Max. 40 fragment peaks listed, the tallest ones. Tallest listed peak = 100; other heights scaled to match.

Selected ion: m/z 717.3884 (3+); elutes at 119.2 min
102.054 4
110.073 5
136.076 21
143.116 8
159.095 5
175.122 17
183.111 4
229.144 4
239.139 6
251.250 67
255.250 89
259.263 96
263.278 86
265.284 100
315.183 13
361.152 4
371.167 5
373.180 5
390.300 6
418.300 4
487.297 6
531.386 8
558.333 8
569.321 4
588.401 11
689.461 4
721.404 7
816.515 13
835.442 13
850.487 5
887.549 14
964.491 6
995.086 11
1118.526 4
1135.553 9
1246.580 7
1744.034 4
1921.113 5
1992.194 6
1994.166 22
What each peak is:
y1 +R	175.122
y5	487.297
y6 +A	558.333
y7 +Y	721.404
y8 +N	835.442
y9 +E	964.491
y11 +GN	1135.553
b1 +[TMTpro]-L	418.300
b2 +L	531.386
b3 +G	588.401
b5 +EV	816.515
b6 +A	887.549
y11-NH3	1118.526
y12-NH3	1246.580
a1	390.300
int(AQGN)	371.167
imm(E)	102.054
imm(Y)	136.076
Peptide: [TMTpro]-LLGEVAQGNENYAGIAAR
Confidence: 99%
Modifications: a TMTpro tag on the N-terminus; Monoisotopic mass: 2149.1452 Da; Mass error: -0.9 ppm; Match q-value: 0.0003; Observed mass: 2149.143 Da

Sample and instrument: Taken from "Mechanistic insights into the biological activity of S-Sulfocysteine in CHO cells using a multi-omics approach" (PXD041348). The sample was sourced from Cricetulus griseus. Experimental condition: run type: fraction series; strain: CHO-K1 GS; material: cells; extract: tryptic peptides, high pH reversed-phase fraction; fraction: fraction 2. The peptides come from proteins digested with trypsin. Spectra from timsTOF Pro.